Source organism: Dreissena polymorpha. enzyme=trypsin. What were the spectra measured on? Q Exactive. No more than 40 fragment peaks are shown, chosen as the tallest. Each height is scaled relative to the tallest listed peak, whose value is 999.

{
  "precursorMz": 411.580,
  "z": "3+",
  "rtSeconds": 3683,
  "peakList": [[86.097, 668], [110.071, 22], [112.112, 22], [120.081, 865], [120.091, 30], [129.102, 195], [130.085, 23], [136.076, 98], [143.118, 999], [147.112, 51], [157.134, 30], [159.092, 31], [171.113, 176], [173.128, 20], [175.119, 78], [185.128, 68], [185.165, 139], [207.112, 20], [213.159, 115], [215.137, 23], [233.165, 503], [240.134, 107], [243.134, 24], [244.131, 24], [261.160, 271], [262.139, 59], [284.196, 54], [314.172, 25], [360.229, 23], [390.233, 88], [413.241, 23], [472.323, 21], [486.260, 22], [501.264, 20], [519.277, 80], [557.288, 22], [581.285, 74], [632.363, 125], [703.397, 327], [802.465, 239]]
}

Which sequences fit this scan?
GIFLVALEKDK
Estimated confidence: 0.98
Close rivals: none

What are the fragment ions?
* 143.118 = a2
* 120.081 = imm(F)
* 86.097 = imm(L/I)
* 233.165 = IF-CO internal
* 703.397 = y6
* 261.160 = IF internal
* 802.465 = y7
* 129.102 = y1-H2O
* 171.113 = b2
* 185.165 = LV-CO internal
* 632.363 = y5
* 213.159 = LV internal
* 390.233 = y3
* 519.277 = y4
* 185.128 = AL internal
* 262.139 = y2
* 284.196 = LVA internal
* 147.112 = y1
* 157.134 = AL-CO internal
* 314.172 = ALE internal
* 243.134 = LE internal
* 244.131 = y2-H2O
* 215.137 = LE-CO internal
* 130.085 = y1-NH3
* 413.241 = VALE internal
* 360.229 = FLV internal
* 501.264 = y4-H2O

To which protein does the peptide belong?
Signal peptidase complex subunit 2 (DPMN_033680, A0A9D4M7G4), residues 111 to 121; number of other genes with the same peptide: 1.